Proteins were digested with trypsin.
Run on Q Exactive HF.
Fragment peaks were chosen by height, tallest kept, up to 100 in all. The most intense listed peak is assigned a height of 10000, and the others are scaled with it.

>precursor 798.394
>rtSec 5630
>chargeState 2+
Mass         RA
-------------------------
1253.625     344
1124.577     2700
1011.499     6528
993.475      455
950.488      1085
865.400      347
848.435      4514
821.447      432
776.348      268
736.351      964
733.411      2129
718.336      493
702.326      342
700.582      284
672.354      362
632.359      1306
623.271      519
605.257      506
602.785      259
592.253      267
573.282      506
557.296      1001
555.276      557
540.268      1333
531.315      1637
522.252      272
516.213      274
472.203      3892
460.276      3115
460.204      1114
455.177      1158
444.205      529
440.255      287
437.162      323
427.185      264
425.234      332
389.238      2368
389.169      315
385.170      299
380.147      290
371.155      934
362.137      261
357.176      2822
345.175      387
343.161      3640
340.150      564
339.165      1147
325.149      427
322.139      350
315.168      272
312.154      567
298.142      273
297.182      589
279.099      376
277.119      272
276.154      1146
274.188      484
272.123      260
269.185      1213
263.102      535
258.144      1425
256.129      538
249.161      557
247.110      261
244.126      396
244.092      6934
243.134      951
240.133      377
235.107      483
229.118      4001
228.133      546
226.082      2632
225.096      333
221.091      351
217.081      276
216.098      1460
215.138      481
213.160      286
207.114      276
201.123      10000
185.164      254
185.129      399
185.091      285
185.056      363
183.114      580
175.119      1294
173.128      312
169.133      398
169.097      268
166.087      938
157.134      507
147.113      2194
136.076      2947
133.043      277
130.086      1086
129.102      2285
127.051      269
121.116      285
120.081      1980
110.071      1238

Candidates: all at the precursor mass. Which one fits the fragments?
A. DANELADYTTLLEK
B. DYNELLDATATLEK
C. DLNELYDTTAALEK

C - DLNELYDTTAALEK. Matched b and y ions by option: 3 for A, 6 for B and 14 for C.

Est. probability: 99%
Peak annotations: 201.123 (a2), 244.092 (int NE), 1011.499 (y9), 848.435 (y8), 229.118 (b2), 472.203 (b4), 343.161 (b3), 460.276 (y4), 136.076 (immonium Y), 357.176 (int LNE), 1124.577 (y10), 226.082 (int NE-H2O), 389.238 (y3), 129.102 (y1-H2O), 147.113 (y1), 733.411 (y7), 531.315 (y5), 216.098 (int NE-CO), 258.144 (y2-H2O), 632.359 (y6), 455.177 (b4-NH3), 339.165 (int LNE-H2O), 276.154 (y2), 130.086 (y1-NH3), 243.134 (int EL), 228.133 (int LN), 444.205 (a4), 157.134 (int AL-CO), 215.138 (int EL-CO), 325.149 (b3-H2O), 185.129 (int AL), 244.126 (int TAA), 345.175 (int TTAA), 279.099 (int YD), 1253.625 (y11), 389.169 (int DTTA), 380.147 (int YDT), 217.081 (int DT), 315.168 (a3), 362.137 (int YDT-H2O)